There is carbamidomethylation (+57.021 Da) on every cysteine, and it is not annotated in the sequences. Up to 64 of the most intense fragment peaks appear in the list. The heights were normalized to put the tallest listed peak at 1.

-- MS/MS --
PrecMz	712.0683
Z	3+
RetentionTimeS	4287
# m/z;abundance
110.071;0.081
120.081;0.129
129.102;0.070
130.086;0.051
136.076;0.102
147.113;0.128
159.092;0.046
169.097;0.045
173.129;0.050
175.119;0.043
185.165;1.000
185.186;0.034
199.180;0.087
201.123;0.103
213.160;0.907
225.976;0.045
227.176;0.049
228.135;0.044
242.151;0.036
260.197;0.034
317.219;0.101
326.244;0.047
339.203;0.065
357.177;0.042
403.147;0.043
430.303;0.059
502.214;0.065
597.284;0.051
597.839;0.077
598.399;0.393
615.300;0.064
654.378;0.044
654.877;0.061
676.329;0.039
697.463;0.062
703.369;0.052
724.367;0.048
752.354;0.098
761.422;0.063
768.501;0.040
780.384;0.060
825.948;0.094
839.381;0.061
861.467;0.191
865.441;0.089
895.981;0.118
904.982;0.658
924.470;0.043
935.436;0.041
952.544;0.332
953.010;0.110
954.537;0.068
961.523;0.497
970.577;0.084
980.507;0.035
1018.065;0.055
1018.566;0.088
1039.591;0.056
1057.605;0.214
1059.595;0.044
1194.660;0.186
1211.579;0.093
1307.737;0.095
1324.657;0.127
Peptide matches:
1. VLISAEDVLHSW(+15.99)AVPALGIK (probable, 90%)
PTMs: oxidation on W12 | Precursor mass error: -0.1 ppm | Explained intensity: 78% | Backbone bonds with an ion: 17 of 19
Peak identities: 147.113 [y1]; 260.197 [y2]; 317.219 [y3]; 430.303 [y4]; 598.399 [y6]; 697.463 [y7]; 768.501 [y8]; 970.577 [y9]; 1057.605 [y10]; 1194.660 [y11]; 597.839 [y11++]; 1307.737 [y12]; 654.378 [y12++]; 761.422 [y14++]; 825.948 [y15++]; 861.467 [y16++]; 904.982 [y17++]; 961.523 [y18++]; 1018.065 [y19++]; 213.160 [b2]; 326.244 [b3]; 129.102 [y1-H2O]; 130.086 [y1-NH3]; 1039.591 [y10-H2O]; 895.981 [y17-H2O++]; 953.010 [y18-NH3++]; 1059.595 [b10-H2O]; 185.165 [a2]; 169.097 [internal PA]; 173.129 [internal IS-CO]; 199.180 [internal LI-CO]; 201.123 [internal IS]; 227.176 [internal LI]; 242.151 [internal ALG]; 339.203 [internal AVPA]; 403.147 [internal SAED]; 110.071 [immonium H]; 159.092 [immonium W]; 654.877 [y12++ iso1]; 1018.566 [y19++ iso1]

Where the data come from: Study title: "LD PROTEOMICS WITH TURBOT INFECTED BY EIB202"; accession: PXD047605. The sample under study is from Scophthalmus maximus. The protein sample was treated with trypsin for digestion. Fragmentation by HCD; spectra measured on Q Exactive HF.